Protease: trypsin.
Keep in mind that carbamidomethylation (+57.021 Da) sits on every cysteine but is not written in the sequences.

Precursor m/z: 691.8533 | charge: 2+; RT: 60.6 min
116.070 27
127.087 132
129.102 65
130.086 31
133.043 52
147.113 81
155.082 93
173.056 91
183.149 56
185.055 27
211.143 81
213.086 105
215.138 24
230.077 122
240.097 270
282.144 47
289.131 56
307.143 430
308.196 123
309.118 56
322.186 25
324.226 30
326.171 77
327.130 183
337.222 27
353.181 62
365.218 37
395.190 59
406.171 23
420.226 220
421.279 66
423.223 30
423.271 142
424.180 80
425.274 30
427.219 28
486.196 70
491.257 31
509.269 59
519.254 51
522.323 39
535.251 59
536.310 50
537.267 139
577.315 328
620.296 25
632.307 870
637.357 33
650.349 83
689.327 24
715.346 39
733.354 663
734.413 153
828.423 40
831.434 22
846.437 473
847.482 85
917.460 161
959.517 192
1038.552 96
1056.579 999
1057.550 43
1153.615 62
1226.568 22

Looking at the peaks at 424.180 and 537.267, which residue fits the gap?
The spacing of 113.087 matches leucine or isoleucine (L/I), whose residue mass is 113.084.

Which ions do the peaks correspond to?
127.087 -> internal-GP-CO; 129.102 -> y1-H2O; 130.086 -> y1-NH3; 133.043 -> imm(C(cam)); 147.113 -> y1; 155.082 -> internal-GP; 173.056 -> b2; 183.149 -> internal-PL-CO; 211.143 -> internal-PL; 213.086 -> internal-PD; 215.138 -> internal-LT; 230.077 -> b3; 289.131 -> y2-H2O; 307.143 -> y2; 308.196 -> internal-PPL; 309.118 -> b4-H2O; 324.226 -> internal-PLL; 326.171 -> internal-PDI; 327.130 -> b4; 365.218 -> internal-GPPL; 406.171 -> b5-H2O; 420.226 -> y3; 421.279 -> internal-PPLL; 424.180 -> b5; 425.274 -> internal-PLLT; 427.219 -> internal-LTPD; 509.269 -> a6; 519.254 -> b6-H2O; 535.251 -> y4; 537.267 -> b6; 577.315 -> y10++; 632.307 -> y5; 637.357 -> internal-PLLTPD; 650.349 -> b7; 715.346 -> y6-H2O; 733.354 -> y6; 828.423 -> y7-H2O; 846.437 -> y7; 959.517 -> y8; 1056.579 -> y9; 1153.615 -> y10

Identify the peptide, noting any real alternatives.
DGGPPLLTPDICK, probability 99%

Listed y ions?
y1, y2, y3, y4, y5, y6, y7, y8, y9 and y10.

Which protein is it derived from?
Inositol hexakisphosphate and diphosphoinositol-pentakisphosphate kinase (SMACR_07378, A0A8S8ZM47), residues 589 to 601.